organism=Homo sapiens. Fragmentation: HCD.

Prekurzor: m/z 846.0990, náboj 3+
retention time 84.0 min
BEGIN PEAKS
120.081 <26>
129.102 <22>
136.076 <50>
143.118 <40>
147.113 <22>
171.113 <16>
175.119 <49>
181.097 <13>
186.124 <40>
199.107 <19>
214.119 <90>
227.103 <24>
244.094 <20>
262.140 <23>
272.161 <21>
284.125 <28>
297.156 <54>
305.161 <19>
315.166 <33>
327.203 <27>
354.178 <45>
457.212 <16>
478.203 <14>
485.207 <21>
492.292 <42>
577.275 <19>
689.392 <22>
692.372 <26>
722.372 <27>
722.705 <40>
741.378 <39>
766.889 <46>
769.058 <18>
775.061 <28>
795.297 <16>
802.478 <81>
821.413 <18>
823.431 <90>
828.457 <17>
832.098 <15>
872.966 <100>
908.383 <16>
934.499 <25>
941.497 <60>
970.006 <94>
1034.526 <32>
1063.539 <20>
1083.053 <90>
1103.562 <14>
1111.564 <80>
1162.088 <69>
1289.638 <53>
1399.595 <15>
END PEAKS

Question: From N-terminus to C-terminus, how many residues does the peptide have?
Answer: Its length is 23 residues.

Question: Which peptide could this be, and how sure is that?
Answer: [+43.0058]-GITGPEGHVLSRPEELEAEAVFR
Probability correct: 0.99
Lower-ranked matches: none close

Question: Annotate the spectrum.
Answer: y1+ +R = 175.119; y4+ +AVF = 492.292; y6+ +AE = 692.372; y7+ +E = 821.413; y8+ +L = 934.499; y9+ +E = 1063.539; y11+ +PE = 1289.638; y13++ +SR = 766.889; y14++ +L = 823.431; y15++ +V = 872.966; y16++ +H = 941.497; y17++ +G = 970.006; y18++ +E = 1034.526; y19++ +P = 1083.053; y20++ +G = 1111.564; y20+++ = 741.378; y21++ +T = 1162.088; y21+++ = 775.061; b2+ +[+43.0058]-GI = 214.119; b3+ +T = 315.166; y2-NH3+ = 305.161; b3-H2O+ = 297.156; b4-H2O+ = 354.178; a2+ = 186.124; int. AV-CO = 143.118; int. AV = 171.113; int. PE-CO = 199.107; int. PE = 227.103; int. ITG = 272.161; int. GPE = 284.125; immonium F = 120.081